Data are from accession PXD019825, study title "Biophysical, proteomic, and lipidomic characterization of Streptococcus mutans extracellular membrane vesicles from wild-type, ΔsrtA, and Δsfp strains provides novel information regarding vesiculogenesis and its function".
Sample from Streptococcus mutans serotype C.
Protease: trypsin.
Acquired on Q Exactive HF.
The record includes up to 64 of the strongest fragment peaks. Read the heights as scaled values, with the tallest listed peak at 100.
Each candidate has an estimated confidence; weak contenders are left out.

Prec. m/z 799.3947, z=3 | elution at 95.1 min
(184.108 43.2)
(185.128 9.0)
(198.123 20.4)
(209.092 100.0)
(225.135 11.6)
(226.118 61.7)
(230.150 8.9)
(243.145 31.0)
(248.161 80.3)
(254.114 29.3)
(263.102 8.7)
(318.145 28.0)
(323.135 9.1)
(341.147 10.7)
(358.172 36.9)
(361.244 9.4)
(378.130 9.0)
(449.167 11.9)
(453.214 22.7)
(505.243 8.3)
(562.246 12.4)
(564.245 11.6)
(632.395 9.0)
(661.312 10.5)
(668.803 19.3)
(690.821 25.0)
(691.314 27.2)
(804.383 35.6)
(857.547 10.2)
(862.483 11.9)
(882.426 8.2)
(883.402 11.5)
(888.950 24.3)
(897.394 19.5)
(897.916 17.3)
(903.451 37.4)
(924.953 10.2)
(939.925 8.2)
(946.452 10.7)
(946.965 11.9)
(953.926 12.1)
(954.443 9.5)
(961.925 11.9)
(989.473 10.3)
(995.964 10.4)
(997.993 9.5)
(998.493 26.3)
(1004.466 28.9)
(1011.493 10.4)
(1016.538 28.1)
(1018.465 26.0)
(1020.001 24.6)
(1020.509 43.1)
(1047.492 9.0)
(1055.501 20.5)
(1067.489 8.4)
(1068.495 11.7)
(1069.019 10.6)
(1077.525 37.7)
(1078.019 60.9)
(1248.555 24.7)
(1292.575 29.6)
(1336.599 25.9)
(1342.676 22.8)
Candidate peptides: {"NKDFDAIVIPGYYTETGLITK plus a calcium ion in place of two protons (+37.947 Da), site not determined": "90%"}
From protein: ABC transporter substrate-binding protein (IGS65_000420, A0AAX1K2I9)
Residues: 230-250
Taxon: Streptococcus mutans
Peak assignments: y2 248.161, y3 361.244, y6 632.395, y12^2+ 690.821, y16^2+ 888.950, y18^2+ 1020.001, y19^2+ 1077.525, b2 243.145, b3 358.172, b4 505.243, b6 691.314, b7 804.383, b8 903.451, b9 1016.538, b17^2+ 961.925, b18^2+ 1018.465, y2-H2O 230.150, y8-H2O 882.426, y8-NH3 883.402, y18-NH3^2+ 1011.493, y19-H2O^2+ 1068.495, y19-NH3^2+ 1069.019, b2-H2O 225.135, b2-NH3 226.118, b3-NH3 341.147, int(AI) 185.128, int(DF) 263.102, int(PGY) 318.145, int(DFD) 378.130, int(DFDA) 449.167, y18^2+ iso1 1020.509, y19^2+ iso1 1078.019